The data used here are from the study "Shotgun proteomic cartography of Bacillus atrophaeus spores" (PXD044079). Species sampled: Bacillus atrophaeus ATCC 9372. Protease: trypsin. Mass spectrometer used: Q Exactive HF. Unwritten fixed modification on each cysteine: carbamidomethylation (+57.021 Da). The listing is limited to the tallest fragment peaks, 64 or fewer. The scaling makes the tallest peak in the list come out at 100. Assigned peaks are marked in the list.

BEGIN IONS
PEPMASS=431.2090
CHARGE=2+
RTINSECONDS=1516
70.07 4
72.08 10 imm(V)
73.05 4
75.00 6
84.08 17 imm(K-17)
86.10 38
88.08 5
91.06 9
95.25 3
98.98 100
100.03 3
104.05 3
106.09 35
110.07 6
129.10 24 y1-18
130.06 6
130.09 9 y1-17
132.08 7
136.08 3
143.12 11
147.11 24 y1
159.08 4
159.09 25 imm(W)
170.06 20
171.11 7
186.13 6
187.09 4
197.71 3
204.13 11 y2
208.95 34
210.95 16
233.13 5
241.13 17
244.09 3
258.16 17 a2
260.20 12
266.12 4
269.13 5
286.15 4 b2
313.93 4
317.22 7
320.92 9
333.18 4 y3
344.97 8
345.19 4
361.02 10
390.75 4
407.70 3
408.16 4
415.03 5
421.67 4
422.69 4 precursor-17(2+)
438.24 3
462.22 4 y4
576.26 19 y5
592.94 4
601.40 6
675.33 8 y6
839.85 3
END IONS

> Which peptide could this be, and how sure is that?
WVNEEGK (prob. 99%)

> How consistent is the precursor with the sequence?
A theoretical m/z of 431.2087 puts the error at +0.7 ppm.